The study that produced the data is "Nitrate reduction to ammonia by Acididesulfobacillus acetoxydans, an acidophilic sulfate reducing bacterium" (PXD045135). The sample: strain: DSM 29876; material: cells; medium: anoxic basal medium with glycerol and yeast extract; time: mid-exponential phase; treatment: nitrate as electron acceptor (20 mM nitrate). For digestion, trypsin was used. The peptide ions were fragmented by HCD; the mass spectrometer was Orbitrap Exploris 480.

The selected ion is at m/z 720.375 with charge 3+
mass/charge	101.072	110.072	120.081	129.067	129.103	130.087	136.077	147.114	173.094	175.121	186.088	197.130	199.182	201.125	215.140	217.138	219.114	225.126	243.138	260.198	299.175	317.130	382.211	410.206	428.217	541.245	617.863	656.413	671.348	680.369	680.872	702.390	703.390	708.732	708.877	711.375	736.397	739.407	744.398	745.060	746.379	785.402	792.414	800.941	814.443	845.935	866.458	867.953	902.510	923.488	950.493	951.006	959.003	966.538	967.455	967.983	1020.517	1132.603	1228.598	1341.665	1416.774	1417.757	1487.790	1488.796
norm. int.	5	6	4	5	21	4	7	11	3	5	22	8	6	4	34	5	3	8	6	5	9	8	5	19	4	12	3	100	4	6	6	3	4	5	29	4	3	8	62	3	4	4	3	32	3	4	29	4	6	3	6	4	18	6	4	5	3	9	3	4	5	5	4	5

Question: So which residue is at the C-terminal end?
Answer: Lysine, symbol K.

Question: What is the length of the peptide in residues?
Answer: Residues: 21.

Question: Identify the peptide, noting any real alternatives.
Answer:
#1 EIGQMIAGGGLTETARENALK (fairly high, 90%)

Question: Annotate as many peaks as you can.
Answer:
744.398  y15++
215.140  a2+
800.941  y16++
866.458  y17++
708.877  y14++
186.088  internal GQ
129.103  y1-H2O+
410.206  b4-H2O+
959.003  y19++
541.245  b5-H2O+
147.114  y1+
1132.603  y10+
299.175  internal IGQ
317.130  internal GQM
225.126  b2-H2O+
243.138  b2+
680.872  y13++ M+1
902.510  y8+
950.493  y19-NH3++
680.369  y13++
101.072  immonium Q
260.198  y2+
129.067  internal AG
1488.796  y15+ M+1
1487.790  y15+
130.087  y1-NH3+
428.217  b4+
173.094  internal TA

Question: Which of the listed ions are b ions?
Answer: b2 and b4.

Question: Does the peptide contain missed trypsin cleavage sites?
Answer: Yes; the enzyme missed 1, after R16.